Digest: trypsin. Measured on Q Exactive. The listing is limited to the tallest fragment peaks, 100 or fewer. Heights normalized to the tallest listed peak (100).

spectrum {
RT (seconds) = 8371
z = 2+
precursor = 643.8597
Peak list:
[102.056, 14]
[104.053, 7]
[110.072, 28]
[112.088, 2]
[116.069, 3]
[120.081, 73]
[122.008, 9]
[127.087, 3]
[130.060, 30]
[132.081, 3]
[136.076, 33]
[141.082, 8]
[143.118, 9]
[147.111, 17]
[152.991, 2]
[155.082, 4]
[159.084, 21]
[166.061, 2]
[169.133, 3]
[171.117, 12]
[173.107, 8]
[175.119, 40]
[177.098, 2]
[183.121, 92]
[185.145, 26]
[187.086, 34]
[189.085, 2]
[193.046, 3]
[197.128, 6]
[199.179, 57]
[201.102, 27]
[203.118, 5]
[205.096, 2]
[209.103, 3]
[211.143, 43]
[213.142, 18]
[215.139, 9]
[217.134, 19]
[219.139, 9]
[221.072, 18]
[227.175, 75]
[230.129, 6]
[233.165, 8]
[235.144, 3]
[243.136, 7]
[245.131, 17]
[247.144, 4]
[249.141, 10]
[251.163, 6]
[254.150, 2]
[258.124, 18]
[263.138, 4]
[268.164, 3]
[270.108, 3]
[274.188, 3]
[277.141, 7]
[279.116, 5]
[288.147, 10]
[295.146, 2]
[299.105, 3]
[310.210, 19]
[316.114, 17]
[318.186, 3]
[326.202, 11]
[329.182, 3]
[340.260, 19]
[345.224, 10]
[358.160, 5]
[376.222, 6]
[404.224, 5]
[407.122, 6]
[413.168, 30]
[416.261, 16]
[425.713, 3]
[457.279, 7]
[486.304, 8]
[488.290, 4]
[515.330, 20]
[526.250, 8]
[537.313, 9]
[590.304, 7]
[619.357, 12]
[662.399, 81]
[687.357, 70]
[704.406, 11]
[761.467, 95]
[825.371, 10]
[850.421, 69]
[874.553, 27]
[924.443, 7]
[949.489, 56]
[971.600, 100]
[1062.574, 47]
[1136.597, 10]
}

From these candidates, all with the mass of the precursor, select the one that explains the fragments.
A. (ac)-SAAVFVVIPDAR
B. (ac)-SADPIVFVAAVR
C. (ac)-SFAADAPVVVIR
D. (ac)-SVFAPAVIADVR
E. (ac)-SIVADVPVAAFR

Candidate B, (ac)-SADPIVFVAAVR. Looking at matched b and y ions, we get 1 for A, 13 for B, 1 for C, 2 for D and 2 for E.

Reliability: 99%
Ions assigned:
102.056 a1
112.088 immonium R-NH3
120.081 immonium F
175.119 y1
274.188 y2
310.210 internal-PIV
316.114 b3
345.224 y3
413.168 b4
416.261 y4
457.279 internal-PIVF
486.304 y9 2+
515.330 y5
526.250 b5
662.399 y6
761.467 y7
874.553 y8
971.600 y9